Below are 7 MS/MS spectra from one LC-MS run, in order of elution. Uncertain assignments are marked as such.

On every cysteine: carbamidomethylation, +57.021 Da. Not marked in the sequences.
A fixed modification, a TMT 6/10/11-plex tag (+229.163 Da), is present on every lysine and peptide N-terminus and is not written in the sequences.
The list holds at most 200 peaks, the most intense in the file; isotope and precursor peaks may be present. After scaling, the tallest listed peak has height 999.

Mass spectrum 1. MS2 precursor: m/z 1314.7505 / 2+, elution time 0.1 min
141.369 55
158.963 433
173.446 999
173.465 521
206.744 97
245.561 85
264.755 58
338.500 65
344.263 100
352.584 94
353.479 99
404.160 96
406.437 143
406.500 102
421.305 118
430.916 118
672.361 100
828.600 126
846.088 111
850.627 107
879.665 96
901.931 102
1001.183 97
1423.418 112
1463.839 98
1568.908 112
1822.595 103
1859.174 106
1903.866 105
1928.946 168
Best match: unknown

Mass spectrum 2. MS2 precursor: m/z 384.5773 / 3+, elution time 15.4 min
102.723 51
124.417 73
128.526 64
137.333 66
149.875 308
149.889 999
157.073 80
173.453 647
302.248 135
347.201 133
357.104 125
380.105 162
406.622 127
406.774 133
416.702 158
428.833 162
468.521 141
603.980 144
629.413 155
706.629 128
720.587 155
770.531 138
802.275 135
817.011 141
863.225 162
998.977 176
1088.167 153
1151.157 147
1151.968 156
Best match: no confident match

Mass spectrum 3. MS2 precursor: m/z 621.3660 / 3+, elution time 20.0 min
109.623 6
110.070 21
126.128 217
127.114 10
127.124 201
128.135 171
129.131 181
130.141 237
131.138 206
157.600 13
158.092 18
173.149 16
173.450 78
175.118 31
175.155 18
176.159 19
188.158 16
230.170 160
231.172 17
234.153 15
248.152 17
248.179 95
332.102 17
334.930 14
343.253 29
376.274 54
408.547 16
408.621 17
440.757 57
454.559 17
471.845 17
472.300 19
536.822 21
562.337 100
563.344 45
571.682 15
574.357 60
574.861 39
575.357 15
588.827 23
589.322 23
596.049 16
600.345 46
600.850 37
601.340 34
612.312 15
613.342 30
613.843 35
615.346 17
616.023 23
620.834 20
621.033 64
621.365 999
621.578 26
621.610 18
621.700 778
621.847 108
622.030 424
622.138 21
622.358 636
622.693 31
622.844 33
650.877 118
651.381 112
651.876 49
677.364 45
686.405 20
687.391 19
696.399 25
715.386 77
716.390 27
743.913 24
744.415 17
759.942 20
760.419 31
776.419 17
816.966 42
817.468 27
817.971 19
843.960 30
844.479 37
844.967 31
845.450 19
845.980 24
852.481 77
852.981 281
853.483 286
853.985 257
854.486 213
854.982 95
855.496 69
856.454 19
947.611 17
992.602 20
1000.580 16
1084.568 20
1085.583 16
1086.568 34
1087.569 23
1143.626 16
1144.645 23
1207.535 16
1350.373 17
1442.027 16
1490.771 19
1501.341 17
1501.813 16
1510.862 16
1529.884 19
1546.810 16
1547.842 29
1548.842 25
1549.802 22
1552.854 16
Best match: LEQDKLDGEK
Posterior probability: 98%
Modified residues: only the fixed ones
Theoretical neutral mass: 1861.0765 Da
Mass error: -0.2 ppm
Matched intensity: 53%
Residues whose order the peaks leave open: Q3-D4, G8-E9
Assignments: 126.128 [reporter ion] | 127.124 [reporter ion] | 128.135 [reporter ion] | 129.131 [reporter ion] | 130.141 [reporter ion] | 131.138 [reporter ion] | 230.170 [cleaved tag] | 231.172 [cleaved tag iso1] | 343.253 [b1] | 376.274 [y1] | 472.300 [b2] | 536.822 [b5^2+] | 562.337 [y3] | 563.344 [y3 iso1] | 574.357 [y6^2+] | 574.861 [y6^2+ iso1] | 621.365 [precursor^3+] | 621.700 [precursor^3+ iso1] | 622.030 [precursor^3+ iso2] | 650.877 [b7^2+] | 651.381 [b7^2+ iso1] | 677.364 [y4] | 687.391 [y8-NH3^2+] | 715.386 [b4] | 716.390 [b4 iso1] | 743.913 [b9^2+] | 744.415 [b9^2+ iso1] | 760.419 [y9^2+] | 1501.813 [y9-H2O]

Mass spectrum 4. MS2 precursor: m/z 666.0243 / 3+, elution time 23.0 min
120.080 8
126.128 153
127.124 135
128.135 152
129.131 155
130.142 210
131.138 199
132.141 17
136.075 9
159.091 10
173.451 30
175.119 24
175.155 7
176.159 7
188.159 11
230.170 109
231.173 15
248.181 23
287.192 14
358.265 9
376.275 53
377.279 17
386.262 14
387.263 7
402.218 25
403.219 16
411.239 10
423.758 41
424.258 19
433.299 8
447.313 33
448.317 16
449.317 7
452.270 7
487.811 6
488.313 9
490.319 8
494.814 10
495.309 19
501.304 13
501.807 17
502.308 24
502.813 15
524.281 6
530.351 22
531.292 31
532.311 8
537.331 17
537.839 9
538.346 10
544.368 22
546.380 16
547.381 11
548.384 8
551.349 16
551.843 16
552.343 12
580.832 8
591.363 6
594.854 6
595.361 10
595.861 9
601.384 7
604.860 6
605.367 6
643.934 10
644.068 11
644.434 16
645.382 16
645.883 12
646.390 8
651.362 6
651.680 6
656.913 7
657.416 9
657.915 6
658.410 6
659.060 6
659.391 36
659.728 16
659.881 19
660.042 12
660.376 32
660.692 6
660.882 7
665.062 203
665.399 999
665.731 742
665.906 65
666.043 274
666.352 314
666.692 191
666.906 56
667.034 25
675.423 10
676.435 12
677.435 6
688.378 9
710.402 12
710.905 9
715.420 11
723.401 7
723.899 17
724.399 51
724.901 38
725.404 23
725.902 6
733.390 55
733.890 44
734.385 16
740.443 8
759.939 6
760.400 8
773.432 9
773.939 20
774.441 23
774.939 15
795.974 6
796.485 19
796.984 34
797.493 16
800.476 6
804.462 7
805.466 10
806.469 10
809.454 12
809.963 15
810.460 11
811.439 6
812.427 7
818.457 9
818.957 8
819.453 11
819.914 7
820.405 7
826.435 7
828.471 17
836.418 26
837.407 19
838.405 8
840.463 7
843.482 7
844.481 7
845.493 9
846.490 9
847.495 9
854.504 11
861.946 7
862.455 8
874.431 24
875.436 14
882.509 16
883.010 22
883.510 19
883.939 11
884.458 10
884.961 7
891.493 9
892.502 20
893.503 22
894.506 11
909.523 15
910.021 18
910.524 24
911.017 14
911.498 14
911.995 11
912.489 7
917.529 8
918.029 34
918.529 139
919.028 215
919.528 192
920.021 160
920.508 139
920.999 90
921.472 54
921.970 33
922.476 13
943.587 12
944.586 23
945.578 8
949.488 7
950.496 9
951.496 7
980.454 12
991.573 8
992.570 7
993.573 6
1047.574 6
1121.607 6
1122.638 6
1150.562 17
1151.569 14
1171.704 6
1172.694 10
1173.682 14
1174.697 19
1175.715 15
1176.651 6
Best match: unidentified

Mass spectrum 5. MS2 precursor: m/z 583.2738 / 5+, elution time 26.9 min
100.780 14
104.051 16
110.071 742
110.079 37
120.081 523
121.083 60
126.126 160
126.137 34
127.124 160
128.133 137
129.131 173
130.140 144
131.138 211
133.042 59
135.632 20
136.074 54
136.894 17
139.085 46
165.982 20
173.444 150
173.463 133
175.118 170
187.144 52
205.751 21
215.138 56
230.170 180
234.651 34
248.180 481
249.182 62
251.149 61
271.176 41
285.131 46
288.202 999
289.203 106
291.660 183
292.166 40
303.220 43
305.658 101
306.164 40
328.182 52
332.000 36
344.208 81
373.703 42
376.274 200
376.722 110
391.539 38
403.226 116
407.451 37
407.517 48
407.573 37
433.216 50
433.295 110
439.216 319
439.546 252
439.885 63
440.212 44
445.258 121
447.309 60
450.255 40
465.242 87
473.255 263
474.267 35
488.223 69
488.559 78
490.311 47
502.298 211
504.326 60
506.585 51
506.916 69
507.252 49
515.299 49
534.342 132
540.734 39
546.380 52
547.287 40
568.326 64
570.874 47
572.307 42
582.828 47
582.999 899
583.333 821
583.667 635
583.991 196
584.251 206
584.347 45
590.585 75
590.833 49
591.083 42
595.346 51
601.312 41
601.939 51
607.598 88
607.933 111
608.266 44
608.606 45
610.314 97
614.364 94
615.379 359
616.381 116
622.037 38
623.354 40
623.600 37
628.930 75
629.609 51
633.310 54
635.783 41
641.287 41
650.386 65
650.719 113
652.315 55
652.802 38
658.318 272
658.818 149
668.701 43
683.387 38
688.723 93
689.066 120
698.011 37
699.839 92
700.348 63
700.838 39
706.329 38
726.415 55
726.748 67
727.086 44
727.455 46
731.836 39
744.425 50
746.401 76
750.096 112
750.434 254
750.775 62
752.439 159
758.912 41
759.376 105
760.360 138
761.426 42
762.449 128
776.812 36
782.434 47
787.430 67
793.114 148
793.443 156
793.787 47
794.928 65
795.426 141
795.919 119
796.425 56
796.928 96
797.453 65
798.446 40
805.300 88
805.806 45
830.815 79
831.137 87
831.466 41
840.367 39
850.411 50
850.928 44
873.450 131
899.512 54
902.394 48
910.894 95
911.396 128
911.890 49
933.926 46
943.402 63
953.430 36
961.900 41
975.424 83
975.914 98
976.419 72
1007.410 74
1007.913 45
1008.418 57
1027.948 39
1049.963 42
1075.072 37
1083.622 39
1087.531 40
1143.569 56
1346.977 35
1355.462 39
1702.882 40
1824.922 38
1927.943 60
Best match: unidentified

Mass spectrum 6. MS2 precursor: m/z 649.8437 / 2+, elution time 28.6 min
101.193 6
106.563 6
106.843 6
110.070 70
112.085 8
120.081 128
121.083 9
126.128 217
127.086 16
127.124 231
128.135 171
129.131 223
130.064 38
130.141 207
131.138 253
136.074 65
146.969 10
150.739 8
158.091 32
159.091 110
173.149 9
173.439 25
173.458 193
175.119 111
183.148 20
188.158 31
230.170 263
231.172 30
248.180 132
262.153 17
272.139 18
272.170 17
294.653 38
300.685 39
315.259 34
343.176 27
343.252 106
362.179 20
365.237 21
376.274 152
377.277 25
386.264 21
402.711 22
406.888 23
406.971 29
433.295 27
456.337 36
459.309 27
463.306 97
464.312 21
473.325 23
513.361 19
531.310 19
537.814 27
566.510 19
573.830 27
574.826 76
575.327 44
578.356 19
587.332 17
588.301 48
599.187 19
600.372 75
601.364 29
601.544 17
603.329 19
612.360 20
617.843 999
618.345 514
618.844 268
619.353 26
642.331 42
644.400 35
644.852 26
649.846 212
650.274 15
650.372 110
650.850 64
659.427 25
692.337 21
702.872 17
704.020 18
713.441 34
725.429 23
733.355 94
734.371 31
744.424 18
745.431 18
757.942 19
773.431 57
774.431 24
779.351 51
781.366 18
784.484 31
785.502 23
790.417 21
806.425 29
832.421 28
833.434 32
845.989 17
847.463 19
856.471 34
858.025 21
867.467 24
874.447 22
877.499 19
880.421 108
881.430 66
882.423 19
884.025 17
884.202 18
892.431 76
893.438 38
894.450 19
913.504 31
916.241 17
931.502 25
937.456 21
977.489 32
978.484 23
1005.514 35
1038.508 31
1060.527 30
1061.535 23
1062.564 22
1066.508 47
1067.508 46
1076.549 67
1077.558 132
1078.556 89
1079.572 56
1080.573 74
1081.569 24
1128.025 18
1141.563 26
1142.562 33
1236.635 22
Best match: LLGMEM(ox)GFR
Posterior probability: 80%
Assignments: 112.085 [imm. R-NH3] | 120.081 [imm. F] | 121.083 [imm. F iso1] | 126.128 [reporter ion] | 127.124 [reporter ion] | 128.135 [reporter ion] | 129.131 [reporter ion] | 130.141 [reporter ion] | 131.138 [reporter ion] | 158.091 [y1-NH3] | 175.119 [y1] | 230.170 [cleaved tag] | 231.172 [cleaved tag iso1] | 315.259 [a1] | 343.252 [b1] | 362.179 [y3-NH3] | 456.337 [b2] | 513.361 [b3] | 617.843 [precursor-CH4SO^2+] | 618.345 [precursor-CH4SO^2+ iso1] | 618.844 [precursor-CH4SO^2+ iso2] | 644.400 [b4] | 773.431 [b5] | 774.431 [b5 iso1] | 779.351 [y7-CH4SO] | 856.471 [b6-CH4SO] | 892.431 [y8-CH4SO] | 893.438 [y8-CH4SO iso1] | 913.504 [b7-CH4SO] | 977.489 [b7] | 978.484 [b7 iso1]

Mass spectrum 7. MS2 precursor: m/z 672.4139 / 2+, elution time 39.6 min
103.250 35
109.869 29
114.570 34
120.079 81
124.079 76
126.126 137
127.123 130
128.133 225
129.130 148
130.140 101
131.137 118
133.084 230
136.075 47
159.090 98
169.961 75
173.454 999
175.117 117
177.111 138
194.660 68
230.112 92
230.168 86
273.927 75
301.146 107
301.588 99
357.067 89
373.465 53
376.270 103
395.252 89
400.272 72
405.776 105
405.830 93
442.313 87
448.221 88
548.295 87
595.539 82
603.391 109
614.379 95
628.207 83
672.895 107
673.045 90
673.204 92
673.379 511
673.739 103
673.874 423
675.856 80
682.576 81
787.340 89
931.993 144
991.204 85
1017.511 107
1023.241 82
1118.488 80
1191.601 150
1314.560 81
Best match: unknown

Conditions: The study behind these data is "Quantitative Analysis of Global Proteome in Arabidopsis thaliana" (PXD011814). The sample originates from Arabidopsis thaliana. Quantitative proteomics of Arabidopsis thaliana seedlings comparing the gr1 mutant with wild type. Samples were TMT 6-plex labelled, pooled and fractionated by high pH reverse-phase HPLC, so each run is one fraction of the mixed sample. Recorded for this sample: material: seedling. The peptides result from digestion with trypsin. Run on Q Exactive, fragmented with HCD.